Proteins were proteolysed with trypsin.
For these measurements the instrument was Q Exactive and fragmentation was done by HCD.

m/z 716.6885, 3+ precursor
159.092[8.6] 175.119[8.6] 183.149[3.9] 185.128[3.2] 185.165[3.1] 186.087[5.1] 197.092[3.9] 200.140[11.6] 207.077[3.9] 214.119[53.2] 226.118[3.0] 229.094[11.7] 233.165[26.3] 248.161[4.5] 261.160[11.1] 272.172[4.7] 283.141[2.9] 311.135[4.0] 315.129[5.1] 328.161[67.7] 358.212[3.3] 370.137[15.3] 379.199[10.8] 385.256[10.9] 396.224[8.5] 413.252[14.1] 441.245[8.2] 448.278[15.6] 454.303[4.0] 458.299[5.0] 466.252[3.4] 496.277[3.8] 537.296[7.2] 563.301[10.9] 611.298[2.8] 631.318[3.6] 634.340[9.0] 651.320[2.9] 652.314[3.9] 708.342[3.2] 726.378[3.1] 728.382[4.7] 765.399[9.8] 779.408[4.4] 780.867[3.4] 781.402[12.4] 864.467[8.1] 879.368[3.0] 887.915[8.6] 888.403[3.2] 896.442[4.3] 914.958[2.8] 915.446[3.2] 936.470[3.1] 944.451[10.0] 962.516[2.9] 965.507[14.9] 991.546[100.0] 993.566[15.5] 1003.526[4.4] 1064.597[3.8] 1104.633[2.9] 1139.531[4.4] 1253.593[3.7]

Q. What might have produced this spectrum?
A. FILTNSGYLQDHQMDIPR
Match probability: 0.99
Not ruled out: none found

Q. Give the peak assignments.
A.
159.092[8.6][unknown] 175.119[8.6][y1] 183.149[3.9][unknown] 185.128[3.2][unknown] 185.165[3.1][unknown] 186.087[5.1][unknown] 197.092[3.9][unknown] 200.140[11.6][unknown] 207.077[3.9][unknown] 214.119[53.2][unknown] 226.118[3.0][unknown] 229.094[11.7][unknown] 233.165[26.3][a2] 248.161[4.5][unknown] 261.160[11.1][b2] 272.172[4.7][y2] 283.141[2.9][unknown] 311.135[4.0][unknown] 315.129[5.1][unknown] 328.161[67.7][unknown] 358.212[3.3][unknown] 370.137[15.3][unknown] 379.199[10.8][unknown] 385.256[10.9][y3] 396.224[8.5][unknown] 413.252[14.1][unknown] 441.245[8.2][unknown] 448.278[15.6][unknown] 454.303[4.0][unknown] 458.299[5.0][unknown] 466.252[3.4][unknown] 496.277[3.8][unknown] 537.296[7.2][unknown] 563.301[10.9][unknown] 611.298[2.8][unknown] 631.318[3.6][y5] 634.340[9.0][unknown] 651.320[2.9][unknown] 652.314[3.9][unknown] 708.342[3.2][y11++] 726.378[3.1][unknown] 728.382[4.7][unknown] 765.399[9.8][unknown] 779.408[4.4][unknown] 780.867[3.4][unknown] 781.402[12.4][unknown] 864.467[8.1][unknown] 879.368[3.0][unknown] 887.915[8.6][y15++] 888.403[3.2][unknown] 896.442[4.3][b8] 914.958[2.8][unknown] 915.446[3.2][unknown] 936.470[3.1][unknown] 944.451[10.0][y16++] 962.516[2.9][unknown] 965.507[14.9][unknown] 991.546[100.0][unknown] 993.566[15.5][unknown] 1003.526[4.4][unknown] 1064.597[3.8][unknown] 1104.633[2.9][unknown] 1139.531[4.4][y9] 1253.593[3.7][unknown]

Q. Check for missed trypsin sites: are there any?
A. Count: 0.

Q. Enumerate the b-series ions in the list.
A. b2 and b8.

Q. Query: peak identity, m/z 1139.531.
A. The peak at m/z 1139.531 is y9: the last 9 residues (QDHQMDIPR), charge 1+.